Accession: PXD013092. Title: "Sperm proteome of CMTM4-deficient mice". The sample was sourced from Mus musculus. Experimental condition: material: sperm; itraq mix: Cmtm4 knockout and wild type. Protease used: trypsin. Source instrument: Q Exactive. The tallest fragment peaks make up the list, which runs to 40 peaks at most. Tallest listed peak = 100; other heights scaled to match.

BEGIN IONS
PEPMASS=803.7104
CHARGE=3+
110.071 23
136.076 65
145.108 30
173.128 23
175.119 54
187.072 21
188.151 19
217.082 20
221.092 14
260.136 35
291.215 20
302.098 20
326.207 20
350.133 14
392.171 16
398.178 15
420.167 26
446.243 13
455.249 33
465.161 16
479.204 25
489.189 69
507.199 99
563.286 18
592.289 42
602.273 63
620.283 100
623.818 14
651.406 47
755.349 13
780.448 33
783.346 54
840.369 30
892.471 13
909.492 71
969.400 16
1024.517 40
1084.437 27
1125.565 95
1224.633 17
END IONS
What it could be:
1. (itraq4)-DC(cam)SIYGEDTVTDEEGK(itraq4)FR: 99%
Formula: C96[13C]6H157N25[15N]2O38S
Monoisotopic mass: 2408.1046 Da
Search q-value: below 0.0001
Protein: BOS complex subunit NOMO1 (Nomo1, Q6GQT9)
Fragment matches:
175.119  y(1)
651.406  y(4)
326.207  y(4) 2+
780.448  y(5)
909.492  y(6)
455.249  y(6) 2+
1024.517  y(7)
1125.565  y(8)
563.286  y(8) 2+
1224.633  y(9)
260.136  b(1)
420.167  b(2)
507.199  b(3)
620.283  b(4)
783.346  b(5)
840.369  b(6)
1084.437  b(8)
892.471  y(6)-NH3
446.243  y(6)-H2O 2+
489.189  b(3)-H2O
602.273  b(4)-H2O
392.171  a(2)
479.204  a(3)
592.289  a(4)
755.349  a(5)
187.072  int(GE)
217.082  int(DT)
221.092  int(YG)
302.098  int(GED)
350.133  int(YGE)
465.161  int(YGED)
136.076  imm(Y)
145.108  intact tag